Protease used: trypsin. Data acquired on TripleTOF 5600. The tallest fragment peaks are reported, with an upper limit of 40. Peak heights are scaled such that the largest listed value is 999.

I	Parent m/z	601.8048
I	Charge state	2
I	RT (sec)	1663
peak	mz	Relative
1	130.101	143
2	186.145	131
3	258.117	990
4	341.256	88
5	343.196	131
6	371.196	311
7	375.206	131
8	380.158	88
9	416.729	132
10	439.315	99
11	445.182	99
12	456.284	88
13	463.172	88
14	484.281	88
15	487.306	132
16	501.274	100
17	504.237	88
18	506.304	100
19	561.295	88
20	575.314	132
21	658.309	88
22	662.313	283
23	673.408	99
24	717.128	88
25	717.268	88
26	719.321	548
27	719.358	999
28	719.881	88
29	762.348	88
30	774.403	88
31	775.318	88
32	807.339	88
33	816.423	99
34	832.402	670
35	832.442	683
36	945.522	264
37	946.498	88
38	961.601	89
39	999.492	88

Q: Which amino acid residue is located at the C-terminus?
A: Arginine (R).

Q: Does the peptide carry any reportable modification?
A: Negative.

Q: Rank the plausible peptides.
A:
* DAALLGSAEAER	99%

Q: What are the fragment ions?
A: 258.117 b3 | 343.196 a4 | 371.196 b4 | 375.206 y3 | 416.729 y8++ | 456.284 a5 | 484.281 b5 | 504.237 y4 | 662.313 y6 | 719.321 y7 | 832.402 y8 | 945.522 y9 | 999.492 y10-NH3